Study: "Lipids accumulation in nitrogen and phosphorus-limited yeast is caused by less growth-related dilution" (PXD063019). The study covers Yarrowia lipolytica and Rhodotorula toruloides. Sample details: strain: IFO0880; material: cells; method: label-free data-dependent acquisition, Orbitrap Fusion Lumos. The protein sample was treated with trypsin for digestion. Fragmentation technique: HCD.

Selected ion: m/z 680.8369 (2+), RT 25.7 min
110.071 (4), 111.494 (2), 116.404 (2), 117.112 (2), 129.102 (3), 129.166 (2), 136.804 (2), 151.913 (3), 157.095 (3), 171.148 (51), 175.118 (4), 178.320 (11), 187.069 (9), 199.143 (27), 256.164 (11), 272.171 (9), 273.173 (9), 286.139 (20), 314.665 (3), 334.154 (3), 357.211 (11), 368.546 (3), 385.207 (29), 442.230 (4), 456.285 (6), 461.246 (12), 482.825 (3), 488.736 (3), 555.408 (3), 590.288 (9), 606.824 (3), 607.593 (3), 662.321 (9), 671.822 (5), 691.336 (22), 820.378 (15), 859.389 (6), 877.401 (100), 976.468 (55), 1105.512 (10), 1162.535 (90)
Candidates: {"VVGEVGETEGASAR": 0.99}
Molecular formula: C55H93N17O23; Error: -2.8 ppm; Share of listed intensity explained: 84%; Bonds covered: 9 of 13; Protein match: Sorting nexin MVP1 (FGENESH: predicted gene_18.5, A0A0K3CR68); Residues: 312-325; Organism: Rhodotorula toruloides; Stretches of unproven order: G10-A13
Peak assignments:
ion	m/z
internal VG-CO	129.102
internal VG	157.095
a2	171.148
y1	175.118
internal GE	187.069
b2	199.143
b3	256.164
internal VGE	286.139
a4	357.211
b4	385.207
y5	461.246
y10++	488.736
y6	590.288
y7	691.336
y8	820.378
y9-H2O	859.389
y9	877.401
y10	976.468
y11	1105.512
y12	1162.535